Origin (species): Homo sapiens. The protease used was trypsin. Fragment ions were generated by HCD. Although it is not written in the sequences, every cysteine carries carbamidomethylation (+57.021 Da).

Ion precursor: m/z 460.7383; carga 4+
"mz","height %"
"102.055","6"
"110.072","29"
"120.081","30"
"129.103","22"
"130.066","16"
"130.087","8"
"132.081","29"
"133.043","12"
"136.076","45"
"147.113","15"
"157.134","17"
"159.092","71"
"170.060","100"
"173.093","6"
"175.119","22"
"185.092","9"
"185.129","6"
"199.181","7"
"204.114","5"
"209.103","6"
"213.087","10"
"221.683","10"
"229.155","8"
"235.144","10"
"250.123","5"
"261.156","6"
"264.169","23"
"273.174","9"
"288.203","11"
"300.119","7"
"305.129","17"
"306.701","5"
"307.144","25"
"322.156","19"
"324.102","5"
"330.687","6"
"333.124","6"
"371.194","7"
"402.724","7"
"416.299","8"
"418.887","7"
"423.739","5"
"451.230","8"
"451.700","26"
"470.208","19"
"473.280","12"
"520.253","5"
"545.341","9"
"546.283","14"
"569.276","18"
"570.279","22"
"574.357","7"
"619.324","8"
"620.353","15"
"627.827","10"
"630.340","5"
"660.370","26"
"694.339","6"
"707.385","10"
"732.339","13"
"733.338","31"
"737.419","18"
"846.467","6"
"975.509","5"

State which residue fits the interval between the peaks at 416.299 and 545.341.
The observed gap, 129.042, agrees with the residue mass of glutamate (E), 129.043.

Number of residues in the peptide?
It contains 16 residues.

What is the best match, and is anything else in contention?
WQATVHAAESVDEKLR (near certain, 99%)

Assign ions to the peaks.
[(102.055, "imm(E)"), (110.072, "imm(H)"), (159.092, "imm(W)"), (175.119, "y1"), (264.169, "y4-H2O++"), (273.174, "y4++"), (288.203, "y2"), (330.687, "y5++"), (416.299, "y3"), (418.887, "y11+++"), (423.739, "y7++"), (470.208, "b4-NH3"), (545.341, "y4"), (569.276, "b5-NH3"), (627.827, "y11++"), (660.370, "y5"), (846.467, "y7"), (975.509, "y8")]